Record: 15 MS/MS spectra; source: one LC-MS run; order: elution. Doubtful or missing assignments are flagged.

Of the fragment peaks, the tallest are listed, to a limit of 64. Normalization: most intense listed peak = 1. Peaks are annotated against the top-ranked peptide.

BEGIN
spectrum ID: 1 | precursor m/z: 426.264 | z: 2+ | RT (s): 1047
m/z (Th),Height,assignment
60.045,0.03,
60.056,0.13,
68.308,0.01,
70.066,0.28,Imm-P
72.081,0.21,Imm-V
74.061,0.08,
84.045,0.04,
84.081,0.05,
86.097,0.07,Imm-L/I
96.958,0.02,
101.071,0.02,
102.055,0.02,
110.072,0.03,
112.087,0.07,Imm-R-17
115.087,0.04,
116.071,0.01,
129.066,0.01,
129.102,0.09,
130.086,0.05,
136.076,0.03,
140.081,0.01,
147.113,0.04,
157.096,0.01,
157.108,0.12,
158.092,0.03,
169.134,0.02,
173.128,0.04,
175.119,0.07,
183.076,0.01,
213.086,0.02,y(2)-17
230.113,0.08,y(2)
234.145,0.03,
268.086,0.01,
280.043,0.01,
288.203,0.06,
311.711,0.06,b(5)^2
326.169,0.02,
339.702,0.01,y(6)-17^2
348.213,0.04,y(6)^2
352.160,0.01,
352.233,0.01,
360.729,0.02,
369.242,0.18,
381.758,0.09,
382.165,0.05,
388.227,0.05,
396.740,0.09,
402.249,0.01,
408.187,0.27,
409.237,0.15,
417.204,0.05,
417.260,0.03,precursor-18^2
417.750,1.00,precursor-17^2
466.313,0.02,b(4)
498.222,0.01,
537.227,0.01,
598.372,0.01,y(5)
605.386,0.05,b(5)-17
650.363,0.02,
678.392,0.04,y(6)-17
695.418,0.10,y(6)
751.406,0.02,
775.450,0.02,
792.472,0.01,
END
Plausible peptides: {"RPVIRPN": "uncertain, 55%"}
Precursor neutral mass: 850.513 Da

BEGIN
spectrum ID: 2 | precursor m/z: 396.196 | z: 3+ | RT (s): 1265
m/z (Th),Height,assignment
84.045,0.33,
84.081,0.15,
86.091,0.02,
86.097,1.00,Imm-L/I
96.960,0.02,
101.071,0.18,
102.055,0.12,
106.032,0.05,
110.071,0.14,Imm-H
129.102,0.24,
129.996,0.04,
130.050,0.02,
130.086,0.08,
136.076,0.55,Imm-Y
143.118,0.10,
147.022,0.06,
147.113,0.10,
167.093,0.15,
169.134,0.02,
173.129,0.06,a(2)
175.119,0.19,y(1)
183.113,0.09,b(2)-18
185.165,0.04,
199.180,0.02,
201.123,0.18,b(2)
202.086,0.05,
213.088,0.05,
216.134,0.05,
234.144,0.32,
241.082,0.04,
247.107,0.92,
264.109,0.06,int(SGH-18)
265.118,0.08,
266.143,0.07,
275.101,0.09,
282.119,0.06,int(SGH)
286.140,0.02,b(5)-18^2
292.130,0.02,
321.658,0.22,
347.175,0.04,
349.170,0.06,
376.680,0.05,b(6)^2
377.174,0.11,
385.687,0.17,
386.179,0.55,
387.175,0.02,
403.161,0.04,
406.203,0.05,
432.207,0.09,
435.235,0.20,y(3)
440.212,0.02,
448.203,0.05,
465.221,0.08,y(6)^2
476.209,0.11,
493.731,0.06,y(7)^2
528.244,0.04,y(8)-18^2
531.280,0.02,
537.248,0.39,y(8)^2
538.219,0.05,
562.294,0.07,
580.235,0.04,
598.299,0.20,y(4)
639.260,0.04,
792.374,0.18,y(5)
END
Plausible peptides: {"ISGHH[+57.0215]YPYR": "favoured, 70%"}
Precursor neutral mass: 1185.566 Da

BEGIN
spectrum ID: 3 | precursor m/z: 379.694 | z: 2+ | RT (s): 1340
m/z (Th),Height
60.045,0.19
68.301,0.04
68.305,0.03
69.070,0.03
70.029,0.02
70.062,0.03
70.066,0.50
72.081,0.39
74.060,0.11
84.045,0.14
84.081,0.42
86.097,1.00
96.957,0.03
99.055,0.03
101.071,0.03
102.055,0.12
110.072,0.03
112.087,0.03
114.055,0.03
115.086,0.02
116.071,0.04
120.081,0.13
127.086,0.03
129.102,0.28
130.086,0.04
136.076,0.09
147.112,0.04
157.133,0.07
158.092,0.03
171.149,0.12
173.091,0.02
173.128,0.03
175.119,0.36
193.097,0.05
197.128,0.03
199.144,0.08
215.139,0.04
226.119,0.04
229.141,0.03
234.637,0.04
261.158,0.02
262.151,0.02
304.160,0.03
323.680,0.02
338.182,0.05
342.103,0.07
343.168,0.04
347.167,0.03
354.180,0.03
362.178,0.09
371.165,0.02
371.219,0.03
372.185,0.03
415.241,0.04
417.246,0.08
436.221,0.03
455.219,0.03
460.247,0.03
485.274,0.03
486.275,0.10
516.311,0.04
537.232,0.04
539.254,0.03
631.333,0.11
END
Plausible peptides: unidentified
Precursor neutral mass: 757.373 Da

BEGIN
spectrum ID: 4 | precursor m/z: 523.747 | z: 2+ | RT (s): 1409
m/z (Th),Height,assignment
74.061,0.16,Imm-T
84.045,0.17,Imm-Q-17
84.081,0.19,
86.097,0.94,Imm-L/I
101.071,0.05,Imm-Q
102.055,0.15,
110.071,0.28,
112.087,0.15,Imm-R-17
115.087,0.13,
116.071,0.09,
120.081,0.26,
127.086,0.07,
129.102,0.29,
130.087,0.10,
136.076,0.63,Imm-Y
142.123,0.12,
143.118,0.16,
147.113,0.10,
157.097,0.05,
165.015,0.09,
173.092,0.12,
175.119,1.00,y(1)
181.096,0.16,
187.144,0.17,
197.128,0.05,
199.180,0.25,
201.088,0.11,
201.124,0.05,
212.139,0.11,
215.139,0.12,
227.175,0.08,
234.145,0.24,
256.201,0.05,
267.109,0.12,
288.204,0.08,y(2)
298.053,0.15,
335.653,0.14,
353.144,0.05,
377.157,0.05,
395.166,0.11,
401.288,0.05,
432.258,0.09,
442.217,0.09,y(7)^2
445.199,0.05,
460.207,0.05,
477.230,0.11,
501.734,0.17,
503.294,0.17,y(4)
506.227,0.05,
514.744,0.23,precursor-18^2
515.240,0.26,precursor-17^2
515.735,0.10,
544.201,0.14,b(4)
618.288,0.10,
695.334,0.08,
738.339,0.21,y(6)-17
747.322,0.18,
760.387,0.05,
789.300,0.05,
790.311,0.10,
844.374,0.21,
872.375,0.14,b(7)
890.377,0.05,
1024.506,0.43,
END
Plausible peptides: {"YQTEQSLR with a sodium ion in place of a proton (+21.982 Da) (unlocalised)": "probable, 90%"}
Precursor neutral mass: 1045.479 Da

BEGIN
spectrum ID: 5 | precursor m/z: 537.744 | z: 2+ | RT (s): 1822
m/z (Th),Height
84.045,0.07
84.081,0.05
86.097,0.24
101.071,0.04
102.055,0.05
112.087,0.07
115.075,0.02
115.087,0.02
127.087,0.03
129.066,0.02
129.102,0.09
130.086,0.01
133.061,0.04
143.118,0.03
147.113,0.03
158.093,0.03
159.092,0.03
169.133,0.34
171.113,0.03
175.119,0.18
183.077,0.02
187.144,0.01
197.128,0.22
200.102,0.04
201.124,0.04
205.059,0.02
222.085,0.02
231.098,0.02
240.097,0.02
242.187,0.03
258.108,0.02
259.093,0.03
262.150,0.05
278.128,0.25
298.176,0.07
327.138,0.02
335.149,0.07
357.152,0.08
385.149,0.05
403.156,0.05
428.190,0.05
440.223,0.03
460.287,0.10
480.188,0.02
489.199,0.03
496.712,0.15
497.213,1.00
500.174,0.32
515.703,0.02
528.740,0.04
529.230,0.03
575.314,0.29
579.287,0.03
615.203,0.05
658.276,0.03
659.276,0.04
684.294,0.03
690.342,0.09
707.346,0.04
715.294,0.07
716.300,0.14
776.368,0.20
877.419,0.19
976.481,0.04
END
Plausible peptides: unknown
Precursor neutral mass: 1073.473 Da

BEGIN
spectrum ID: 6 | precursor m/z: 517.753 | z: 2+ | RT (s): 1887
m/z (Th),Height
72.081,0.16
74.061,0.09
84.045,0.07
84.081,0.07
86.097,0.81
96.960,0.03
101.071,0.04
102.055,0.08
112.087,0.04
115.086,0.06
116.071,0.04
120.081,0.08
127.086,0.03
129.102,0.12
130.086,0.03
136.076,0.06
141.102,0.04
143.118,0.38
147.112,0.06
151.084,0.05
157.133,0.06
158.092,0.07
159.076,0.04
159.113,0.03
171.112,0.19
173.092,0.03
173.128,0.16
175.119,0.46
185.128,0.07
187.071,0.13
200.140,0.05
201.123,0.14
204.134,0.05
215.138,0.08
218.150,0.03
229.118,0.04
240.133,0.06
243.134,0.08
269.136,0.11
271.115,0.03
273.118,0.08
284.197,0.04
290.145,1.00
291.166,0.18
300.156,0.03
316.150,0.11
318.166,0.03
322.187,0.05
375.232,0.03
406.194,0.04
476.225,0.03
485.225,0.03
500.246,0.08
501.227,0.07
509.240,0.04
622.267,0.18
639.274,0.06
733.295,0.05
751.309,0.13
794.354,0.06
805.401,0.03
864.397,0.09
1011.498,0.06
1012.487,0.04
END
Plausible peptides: unknown
Precursor neutral mass: 1033.491 Da

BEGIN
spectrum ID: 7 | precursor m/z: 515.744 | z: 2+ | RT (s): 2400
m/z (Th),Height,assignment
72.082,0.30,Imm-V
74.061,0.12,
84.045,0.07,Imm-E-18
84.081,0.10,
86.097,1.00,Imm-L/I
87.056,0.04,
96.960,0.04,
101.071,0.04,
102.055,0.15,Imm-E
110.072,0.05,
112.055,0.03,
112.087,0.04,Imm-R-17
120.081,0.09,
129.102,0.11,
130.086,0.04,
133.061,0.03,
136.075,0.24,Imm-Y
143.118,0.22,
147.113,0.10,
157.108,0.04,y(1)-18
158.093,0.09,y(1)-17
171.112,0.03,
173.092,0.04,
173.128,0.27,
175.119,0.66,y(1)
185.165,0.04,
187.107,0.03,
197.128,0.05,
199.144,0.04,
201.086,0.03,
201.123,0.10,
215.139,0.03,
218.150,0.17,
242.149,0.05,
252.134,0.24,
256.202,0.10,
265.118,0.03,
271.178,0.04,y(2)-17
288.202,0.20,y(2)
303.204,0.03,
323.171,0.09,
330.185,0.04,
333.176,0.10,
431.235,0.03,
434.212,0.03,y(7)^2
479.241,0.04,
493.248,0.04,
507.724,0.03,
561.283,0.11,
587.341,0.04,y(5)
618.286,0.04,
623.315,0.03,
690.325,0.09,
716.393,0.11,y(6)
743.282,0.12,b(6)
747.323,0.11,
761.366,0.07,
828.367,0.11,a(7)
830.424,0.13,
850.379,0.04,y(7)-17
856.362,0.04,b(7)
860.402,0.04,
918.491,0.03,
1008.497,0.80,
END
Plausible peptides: {"YEEEVALR with a sodium ion in place of a proton (+21.982 Da); the site is not settled": "probable, 90%"}
Precursor neutral mass: 1029.473 Da

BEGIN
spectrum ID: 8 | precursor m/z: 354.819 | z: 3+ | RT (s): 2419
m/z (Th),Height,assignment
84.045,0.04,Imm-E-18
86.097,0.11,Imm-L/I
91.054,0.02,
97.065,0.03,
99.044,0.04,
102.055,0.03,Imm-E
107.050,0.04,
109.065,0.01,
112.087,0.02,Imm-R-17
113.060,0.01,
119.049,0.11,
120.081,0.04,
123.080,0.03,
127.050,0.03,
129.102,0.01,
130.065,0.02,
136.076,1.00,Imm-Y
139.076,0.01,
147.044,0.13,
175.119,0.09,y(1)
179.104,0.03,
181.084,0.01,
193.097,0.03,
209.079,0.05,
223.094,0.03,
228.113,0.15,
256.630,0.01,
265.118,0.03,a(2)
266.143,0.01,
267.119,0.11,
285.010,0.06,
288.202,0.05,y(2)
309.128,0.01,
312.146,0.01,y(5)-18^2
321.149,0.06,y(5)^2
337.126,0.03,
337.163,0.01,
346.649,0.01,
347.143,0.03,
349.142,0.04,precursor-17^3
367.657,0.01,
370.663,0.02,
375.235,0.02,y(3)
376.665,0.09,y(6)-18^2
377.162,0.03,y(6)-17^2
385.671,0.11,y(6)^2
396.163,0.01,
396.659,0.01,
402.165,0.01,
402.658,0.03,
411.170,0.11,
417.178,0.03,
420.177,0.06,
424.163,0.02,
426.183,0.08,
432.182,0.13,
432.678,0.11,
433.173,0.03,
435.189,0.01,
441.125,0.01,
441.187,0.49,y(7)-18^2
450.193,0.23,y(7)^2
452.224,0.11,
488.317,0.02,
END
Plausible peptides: {"YEEEVSLR plus a calcium ion in place of two protons (+37.947 Da), site not determined": "probable, 90%"}
Precursor neutral mass: 1061.435 Da

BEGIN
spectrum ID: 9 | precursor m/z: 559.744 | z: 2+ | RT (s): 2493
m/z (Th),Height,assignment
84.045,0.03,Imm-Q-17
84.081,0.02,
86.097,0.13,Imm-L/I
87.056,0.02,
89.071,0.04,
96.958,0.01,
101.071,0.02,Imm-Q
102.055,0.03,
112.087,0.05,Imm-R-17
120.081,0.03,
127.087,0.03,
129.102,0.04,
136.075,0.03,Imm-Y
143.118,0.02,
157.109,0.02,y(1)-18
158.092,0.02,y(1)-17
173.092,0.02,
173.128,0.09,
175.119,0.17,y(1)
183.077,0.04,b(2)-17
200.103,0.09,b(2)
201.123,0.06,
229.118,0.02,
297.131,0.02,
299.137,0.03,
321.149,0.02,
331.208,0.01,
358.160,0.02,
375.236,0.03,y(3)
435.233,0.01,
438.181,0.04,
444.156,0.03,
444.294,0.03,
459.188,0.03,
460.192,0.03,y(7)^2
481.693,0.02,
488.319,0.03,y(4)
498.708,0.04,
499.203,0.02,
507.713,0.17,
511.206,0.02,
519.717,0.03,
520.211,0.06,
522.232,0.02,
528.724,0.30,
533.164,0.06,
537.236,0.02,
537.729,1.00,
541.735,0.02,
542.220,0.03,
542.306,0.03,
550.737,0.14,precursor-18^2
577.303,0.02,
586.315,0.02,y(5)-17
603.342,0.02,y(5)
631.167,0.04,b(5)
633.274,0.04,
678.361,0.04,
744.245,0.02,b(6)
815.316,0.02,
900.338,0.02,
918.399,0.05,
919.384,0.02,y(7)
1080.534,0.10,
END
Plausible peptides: {"AQYDDIVTR + a calcium ion in place of two protons (+37.947 Da) (site open)": "probable, 90%"}
Precursor neutral mass: 1117.473 Da

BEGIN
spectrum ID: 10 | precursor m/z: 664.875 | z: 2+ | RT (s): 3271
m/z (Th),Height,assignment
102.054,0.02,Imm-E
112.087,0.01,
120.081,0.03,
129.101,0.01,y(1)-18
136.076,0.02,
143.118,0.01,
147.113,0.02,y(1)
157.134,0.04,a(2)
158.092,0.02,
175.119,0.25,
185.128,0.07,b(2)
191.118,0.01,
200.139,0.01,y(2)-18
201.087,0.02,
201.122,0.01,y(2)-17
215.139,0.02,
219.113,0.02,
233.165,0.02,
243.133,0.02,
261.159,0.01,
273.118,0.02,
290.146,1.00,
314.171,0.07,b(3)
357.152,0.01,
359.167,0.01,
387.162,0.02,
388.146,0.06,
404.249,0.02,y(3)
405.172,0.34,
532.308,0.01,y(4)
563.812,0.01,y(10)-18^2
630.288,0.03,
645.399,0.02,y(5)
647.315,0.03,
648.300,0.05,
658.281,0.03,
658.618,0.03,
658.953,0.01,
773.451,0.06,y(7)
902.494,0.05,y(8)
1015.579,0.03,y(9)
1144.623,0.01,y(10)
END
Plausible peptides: {"LAELEGALQK[+58.0055]AK": "favoured, 75%"}
Precursor neutral mass: 1327.735 Da

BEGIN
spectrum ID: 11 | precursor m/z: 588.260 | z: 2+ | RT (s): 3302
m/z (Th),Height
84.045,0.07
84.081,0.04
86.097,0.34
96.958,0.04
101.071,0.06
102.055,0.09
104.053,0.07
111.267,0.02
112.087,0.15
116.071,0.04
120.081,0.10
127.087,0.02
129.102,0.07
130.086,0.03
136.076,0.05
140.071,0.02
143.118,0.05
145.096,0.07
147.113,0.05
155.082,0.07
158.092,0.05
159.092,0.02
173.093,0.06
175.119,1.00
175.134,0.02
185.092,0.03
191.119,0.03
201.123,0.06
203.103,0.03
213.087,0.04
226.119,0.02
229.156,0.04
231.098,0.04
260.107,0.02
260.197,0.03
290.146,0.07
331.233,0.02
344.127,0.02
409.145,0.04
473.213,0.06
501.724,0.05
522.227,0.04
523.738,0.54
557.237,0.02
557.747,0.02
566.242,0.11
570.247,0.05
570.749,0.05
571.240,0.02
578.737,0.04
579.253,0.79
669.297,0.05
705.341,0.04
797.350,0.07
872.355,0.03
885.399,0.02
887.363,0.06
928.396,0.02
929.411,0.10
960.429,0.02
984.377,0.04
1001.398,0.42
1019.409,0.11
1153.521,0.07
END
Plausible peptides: unassigned
Precursor neutral mass: 1174.505 Da

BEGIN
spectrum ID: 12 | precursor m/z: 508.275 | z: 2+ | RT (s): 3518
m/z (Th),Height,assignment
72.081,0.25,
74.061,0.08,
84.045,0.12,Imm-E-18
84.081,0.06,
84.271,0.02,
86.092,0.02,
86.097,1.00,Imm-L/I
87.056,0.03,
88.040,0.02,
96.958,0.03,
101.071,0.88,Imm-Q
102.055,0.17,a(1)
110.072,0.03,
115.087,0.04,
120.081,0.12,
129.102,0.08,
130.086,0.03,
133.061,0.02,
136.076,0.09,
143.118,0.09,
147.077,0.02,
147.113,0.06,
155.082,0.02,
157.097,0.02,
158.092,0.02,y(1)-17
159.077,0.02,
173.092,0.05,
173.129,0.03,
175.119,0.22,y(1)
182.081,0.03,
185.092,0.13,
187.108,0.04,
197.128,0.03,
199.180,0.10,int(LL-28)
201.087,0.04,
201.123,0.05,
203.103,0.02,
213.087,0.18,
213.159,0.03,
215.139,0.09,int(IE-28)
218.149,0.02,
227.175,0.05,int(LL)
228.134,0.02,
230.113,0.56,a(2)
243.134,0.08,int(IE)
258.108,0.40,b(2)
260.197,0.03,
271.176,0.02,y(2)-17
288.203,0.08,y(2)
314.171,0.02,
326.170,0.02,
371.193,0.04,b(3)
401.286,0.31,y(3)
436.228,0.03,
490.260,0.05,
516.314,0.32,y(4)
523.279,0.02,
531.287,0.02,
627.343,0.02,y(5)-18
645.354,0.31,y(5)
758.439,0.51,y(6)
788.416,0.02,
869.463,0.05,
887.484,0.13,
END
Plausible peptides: {"EQIEN[+0.9840]LLR": "secure, 99%"}
Modifications: deamidation on N5 | Molecular formula: C43H74N12O16 | Source protein: Glucose 1,6-bisphosphate synthase (PGM2L1, Q6PCE3) | Precursor neutral mass: 1014.535 Da

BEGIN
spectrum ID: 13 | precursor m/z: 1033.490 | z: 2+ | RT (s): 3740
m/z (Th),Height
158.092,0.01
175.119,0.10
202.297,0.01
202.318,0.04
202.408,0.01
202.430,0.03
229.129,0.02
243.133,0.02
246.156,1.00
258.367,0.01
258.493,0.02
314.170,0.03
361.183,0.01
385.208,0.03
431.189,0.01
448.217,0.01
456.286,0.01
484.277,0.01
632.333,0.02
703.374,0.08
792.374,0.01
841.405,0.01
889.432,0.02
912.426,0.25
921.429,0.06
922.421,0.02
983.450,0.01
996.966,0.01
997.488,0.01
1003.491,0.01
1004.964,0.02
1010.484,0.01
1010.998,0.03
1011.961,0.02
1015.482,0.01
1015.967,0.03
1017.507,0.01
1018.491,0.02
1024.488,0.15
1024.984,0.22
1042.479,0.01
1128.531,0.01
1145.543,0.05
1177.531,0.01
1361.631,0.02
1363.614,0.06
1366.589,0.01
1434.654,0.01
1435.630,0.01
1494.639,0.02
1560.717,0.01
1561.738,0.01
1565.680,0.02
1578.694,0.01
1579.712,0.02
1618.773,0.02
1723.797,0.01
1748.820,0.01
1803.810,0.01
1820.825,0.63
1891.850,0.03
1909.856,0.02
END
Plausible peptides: unassigned
Precursor neutral mass: 2064.965 Da

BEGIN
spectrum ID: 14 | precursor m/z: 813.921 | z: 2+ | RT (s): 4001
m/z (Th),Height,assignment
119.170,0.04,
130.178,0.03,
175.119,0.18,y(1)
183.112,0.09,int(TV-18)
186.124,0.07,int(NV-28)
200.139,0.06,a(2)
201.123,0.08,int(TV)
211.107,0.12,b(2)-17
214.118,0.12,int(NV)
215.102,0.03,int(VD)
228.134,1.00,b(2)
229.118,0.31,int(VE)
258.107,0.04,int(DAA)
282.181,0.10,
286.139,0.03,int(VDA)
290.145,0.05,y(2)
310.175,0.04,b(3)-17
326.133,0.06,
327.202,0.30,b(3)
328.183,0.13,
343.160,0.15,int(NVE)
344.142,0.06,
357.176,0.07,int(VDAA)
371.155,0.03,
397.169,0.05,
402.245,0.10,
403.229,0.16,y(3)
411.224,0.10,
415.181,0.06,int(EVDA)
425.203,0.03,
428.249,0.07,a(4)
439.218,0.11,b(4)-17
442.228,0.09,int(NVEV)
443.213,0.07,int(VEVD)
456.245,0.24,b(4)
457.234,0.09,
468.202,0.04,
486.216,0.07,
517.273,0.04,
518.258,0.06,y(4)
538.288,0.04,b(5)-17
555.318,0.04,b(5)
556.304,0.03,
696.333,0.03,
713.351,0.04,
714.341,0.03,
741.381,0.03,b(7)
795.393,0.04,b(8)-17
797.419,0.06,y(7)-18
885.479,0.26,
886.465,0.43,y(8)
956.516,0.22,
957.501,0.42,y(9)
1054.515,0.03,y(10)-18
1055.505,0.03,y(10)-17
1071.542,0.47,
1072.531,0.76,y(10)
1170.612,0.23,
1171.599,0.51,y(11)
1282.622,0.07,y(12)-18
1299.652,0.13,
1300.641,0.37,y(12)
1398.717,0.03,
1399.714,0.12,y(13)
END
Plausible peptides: {"LNVEVDAAPTVDLN[+0.9840]R": "secure, 99%"}
Modifications: deamidation on N14 | Molecular formula: C69H115N19O26 | Source protein: Keratin, type I cuticular Ha1 (KRT31, Q15323) | Precursor neutral mass: 1625.827 Da

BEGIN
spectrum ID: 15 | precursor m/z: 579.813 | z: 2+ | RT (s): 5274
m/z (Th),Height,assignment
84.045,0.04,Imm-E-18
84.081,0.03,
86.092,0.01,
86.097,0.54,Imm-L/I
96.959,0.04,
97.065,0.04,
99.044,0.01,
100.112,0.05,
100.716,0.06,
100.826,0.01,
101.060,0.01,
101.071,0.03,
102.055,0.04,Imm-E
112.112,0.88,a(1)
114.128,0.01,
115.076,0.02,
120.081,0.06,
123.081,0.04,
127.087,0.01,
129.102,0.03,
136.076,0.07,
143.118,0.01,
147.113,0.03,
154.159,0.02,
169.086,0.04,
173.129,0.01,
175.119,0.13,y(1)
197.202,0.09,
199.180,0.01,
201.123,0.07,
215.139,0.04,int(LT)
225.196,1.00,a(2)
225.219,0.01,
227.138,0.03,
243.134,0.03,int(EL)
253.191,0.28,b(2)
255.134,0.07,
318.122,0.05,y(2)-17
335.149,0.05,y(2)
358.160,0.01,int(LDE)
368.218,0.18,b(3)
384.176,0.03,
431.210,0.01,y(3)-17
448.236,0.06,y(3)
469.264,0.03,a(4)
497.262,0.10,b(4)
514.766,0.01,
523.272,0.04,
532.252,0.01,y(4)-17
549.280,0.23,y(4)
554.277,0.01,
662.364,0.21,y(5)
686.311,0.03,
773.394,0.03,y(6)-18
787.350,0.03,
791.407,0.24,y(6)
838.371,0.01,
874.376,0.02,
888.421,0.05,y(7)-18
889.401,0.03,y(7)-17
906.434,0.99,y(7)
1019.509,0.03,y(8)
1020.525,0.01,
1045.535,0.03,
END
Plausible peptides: {"[+26.0157]-ILDELTLC[+57.0215]R": "favoured, 65%"}
Precursor neutral mass: 1157.611 Da

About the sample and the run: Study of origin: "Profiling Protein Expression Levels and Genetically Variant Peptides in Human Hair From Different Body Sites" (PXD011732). The biological source of the sample is Homo sapiens. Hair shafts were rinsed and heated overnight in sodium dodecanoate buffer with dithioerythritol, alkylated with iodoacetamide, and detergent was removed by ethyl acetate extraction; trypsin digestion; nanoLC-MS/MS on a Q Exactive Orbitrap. The protease here was trypsin. Fragment spectra were generated by HCD and measured on Q Exactive.